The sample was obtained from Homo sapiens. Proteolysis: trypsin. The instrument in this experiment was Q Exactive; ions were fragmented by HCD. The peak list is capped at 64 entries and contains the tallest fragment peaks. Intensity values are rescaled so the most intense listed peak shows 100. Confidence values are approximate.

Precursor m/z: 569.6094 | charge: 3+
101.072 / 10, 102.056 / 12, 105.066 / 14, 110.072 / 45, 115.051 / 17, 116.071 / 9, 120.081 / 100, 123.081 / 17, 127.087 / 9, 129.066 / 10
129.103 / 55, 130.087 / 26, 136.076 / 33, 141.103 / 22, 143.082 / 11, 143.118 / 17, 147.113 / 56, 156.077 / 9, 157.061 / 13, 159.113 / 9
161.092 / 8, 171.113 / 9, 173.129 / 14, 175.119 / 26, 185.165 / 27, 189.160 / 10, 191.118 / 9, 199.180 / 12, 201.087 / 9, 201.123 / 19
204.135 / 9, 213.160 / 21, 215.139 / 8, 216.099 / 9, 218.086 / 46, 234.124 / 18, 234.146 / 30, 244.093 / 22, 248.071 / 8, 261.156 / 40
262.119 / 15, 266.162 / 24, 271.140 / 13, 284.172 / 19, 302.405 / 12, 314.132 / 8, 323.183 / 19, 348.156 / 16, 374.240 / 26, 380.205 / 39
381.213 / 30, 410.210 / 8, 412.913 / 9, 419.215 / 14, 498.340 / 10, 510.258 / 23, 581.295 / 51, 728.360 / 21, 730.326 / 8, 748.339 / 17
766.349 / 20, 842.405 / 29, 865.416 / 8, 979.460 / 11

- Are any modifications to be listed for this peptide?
  Yes. On the peptide: a diglycine remnant of ubiquitin on K1.

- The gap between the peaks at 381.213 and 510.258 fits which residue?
  The separation is 129.045, consistent with glutamate (E) at residue mass 129.043.

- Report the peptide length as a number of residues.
  14 residues long.

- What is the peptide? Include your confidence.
  K(+114.04)HPDSSVNFAEFSK 99%

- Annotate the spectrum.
  imm. E = 102.056 | imm. H = 110.072 | imm. F = 120.081 | y1-H2O = 129.103 | y1-NH3 = 130.087 | y1 = 147.113 | y2 = 234.146 | int(FAE) = 348.156 | b2 = 380.205 | y3 = 381.213 | y4 = 510.258 | y5 = 581.295 | y6 = 728.360 | b6-H2O = 748.339 | b6 = 766.349 | y7 = 842.405 | b7 = 865.416 | b8 = 979.460

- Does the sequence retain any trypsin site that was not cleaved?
  None present.